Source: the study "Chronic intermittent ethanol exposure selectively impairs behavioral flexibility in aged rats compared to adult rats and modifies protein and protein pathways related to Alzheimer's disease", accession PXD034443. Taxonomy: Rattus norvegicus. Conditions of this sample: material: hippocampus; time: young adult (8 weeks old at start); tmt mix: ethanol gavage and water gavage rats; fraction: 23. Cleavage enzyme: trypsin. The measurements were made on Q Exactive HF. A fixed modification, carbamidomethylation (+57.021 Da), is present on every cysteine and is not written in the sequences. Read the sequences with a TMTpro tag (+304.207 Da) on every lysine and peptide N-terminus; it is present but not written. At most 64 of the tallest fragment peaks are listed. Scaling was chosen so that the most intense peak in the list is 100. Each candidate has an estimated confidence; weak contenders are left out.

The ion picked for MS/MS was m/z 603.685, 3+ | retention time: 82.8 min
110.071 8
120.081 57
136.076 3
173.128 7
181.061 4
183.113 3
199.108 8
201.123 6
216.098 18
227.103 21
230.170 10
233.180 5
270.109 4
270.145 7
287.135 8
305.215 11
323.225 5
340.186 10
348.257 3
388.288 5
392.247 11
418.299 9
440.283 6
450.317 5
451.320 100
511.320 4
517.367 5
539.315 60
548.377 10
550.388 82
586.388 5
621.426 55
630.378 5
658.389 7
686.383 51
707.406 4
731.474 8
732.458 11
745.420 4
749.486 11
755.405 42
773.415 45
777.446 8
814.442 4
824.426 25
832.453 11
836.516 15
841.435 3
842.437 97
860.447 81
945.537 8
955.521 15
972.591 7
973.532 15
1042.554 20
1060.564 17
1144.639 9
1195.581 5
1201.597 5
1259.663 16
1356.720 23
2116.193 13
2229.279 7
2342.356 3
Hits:
#1 SFFSSLSQAVK (secure)
Chemical formula: C71[13C]14H135N15[15N]4O23 | Calculated mass: 1808.0329 Da | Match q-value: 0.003 | Protein: Synapsin-2 (Syn2, Q63537) | Residues: 83-93 | Organism: Rattus norvegicus | Termini: one end was not made by the enzyme | Stretches of unproven order: none
Assignments:
* 451.320 = y1
* 842.437 = b5-H2O
* 550.388 = y2
* 860.447 = b5
* 539.315 = b2
* 120.081 = immonium F
* 621.426 = y3
* 686.383 = b3
* 773.415 = b4
* 755.405 = b4-H2O
* 1042.554 = b7-H2O
* 216.098 = SQ internal
* 1060.564 = b7
* 1259.663 = b9
* 973.532 = b6
* 836.516 = y5
* 955.521 = b6-H2O
* 392.247 = b1
* 305.215 = cleaved tag
* 832.453 = a5
* 732.458 = y4-NH3
* 749.486 = y4
* 731.474 = y4-H2O
* 287.135 = SQA internal
* 945.537 = a6
* 658.389 = a3
* 173.128 = SL-CO internal
* 201.123 = SL internal
* 511.320 = a2
* 745.420 = a4
* 183.113 = SL-H2O internal